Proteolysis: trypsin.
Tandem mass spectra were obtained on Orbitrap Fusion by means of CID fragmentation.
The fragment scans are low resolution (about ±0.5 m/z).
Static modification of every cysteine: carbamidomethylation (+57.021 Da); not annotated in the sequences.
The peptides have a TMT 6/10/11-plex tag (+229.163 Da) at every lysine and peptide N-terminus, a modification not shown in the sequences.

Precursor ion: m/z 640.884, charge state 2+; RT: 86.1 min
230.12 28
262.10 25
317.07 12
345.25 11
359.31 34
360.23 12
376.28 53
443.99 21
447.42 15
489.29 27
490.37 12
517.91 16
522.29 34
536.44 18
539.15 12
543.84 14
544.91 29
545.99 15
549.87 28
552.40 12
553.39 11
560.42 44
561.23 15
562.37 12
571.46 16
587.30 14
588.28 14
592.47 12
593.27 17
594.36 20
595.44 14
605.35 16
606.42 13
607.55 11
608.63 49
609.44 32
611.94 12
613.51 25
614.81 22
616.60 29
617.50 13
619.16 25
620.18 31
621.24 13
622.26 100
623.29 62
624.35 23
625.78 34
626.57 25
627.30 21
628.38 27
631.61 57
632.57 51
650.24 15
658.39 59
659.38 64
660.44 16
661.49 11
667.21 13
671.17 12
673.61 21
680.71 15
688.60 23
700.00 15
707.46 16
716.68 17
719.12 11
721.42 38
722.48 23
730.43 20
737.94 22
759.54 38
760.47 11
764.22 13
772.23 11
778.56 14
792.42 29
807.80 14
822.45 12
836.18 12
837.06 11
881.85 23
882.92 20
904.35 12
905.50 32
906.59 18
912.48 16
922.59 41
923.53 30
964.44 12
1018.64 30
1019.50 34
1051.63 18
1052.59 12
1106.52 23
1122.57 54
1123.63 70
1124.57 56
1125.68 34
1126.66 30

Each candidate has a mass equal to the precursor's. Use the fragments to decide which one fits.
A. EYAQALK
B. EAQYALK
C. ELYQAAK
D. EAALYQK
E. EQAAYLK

A fits best.

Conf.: 99%
What each peak is:
mz,ion
359.31,b1+
376.28,y1+
489.29,y2+
522.29,b2+
560.42,y3+
561.23,y3+ M+1
593.27,b3+
631.61,precursor-H2O++
688.60,y4+
721.42,b4+
722.48,b4+ M+1
759.54,y5+
760.47,y5+ M+1
792.42,b5+
905.50,b6+
906.59,b6+ M+1
922.59,y6+
923.53,y6+ M+1